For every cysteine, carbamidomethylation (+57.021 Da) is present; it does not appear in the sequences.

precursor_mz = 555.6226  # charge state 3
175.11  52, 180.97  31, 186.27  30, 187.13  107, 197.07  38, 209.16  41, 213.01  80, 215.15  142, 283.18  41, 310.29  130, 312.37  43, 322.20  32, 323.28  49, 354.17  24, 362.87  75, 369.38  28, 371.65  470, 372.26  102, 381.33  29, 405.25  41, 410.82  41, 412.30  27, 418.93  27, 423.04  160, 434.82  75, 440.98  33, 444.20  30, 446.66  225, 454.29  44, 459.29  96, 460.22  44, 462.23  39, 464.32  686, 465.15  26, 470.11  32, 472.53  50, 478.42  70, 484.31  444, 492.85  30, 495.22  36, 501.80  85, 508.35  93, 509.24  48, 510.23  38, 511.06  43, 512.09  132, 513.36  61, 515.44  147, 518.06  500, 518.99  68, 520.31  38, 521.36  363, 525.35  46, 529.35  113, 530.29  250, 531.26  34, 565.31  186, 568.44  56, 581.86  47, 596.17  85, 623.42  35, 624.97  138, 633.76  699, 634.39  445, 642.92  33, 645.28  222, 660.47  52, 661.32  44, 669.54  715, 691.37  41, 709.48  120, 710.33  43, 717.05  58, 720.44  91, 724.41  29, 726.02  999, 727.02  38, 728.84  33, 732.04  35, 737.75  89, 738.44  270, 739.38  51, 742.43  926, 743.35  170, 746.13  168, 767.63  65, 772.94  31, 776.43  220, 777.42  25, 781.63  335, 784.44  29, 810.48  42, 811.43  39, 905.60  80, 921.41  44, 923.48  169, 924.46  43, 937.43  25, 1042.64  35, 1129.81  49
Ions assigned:
y1: 175.11
y3: 459.29
y4: 530.29
y5: 645.28
y6: 742.43
y6(2+): 371.65
y8(2+): 464.32
y9: 1042.64
y10(2+): 565.31
y11(2+): 633.76
y11(3+): 423.04
y12(2+): 669.54
y12(3+): 446.66
y13(2+): 726.02
y13(3+): 484.31
y14(2+): 776.43
y14(3+): 518.06
b2: 215.15
b6: 623.42
b7: 738.44
b9: 923.48
b9(2+): 462.23
b11(2+): 568.44
b14(2+): 746.13
y6-H2O: 724.41
y11-H2O(2+): 624.97
b7-H2O: 720.44
b10-H2O(2+): 501.80
a2: 187.13
a5: 508.35
b3-H2O or y8(3+): 310.29
y4 isotope: 531.26
b7 isotope: 739.38
y6 isotope: 743.35
b9 isotope: 924.46
ID: LTLAHSDGKPDAFHR (99%)
Mods: none
Monoisotopic mass: 1663.8431 Da
Error: +1.8 ppm
Explained intensity: 67%
Bond coverage: 12 of 14
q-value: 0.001
Measured neutral mass: 1663.846 Da

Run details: Cell envelopes isolated by mechanical breakage and differential centrifugation, Triton X-100 autolysis, ultracentrifugation, CsCl and sucrose gradients; nozzle-enriched fractions or SDS-PAGE bands trypsin-digested; label-free LC-MS/MS on Orbitrap Elite. Recorded for this sample: organism: Microcoleus autumnalis (Phormidium autumnale); material: cell envelope. enzyme=trypsin. Fragment spectra were generated by CID and measured on LTQ Orbitrap Elite. Fragment tolerance: 0.5 m/z.